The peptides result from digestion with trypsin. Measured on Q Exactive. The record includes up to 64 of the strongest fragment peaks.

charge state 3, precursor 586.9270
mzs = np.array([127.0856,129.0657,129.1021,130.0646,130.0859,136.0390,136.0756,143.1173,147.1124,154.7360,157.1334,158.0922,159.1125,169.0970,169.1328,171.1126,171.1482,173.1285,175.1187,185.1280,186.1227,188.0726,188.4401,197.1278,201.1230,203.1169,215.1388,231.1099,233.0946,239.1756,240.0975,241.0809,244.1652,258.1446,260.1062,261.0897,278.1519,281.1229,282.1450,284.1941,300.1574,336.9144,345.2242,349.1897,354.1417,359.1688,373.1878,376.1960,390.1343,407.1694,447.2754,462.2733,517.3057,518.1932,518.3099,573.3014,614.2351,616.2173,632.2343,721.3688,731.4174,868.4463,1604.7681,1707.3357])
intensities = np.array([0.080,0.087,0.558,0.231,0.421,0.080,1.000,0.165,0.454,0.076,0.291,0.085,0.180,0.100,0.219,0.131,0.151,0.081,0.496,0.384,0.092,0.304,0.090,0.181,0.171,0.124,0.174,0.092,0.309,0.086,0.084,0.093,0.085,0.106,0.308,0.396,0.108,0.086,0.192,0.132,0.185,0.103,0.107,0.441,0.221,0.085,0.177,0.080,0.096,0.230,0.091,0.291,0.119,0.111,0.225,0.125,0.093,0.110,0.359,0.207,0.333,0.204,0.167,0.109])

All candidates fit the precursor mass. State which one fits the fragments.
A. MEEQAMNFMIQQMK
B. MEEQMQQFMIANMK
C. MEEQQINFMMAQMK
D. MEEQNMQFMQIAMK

Answer: D, MEEQNMQFMQIAMK.

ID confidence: confident, 99%
Peak annotations:
- 129.1021: y1-H2O+
- 130.0859: y1-NH3+
- 147.1124: y1+
- 233.0946: a2+
- 261.0897: b2+
- 278.1519: y2+
- 349.1897: y3+
- 373.1878: int MQI
- 390.1343: b3+
- 462.2733: y4+
- 518.1932: b4+
- 573.3014: y5-NH3+
- 632.2343: b5+
- 721.3688: y6+
- 868.4463: y7+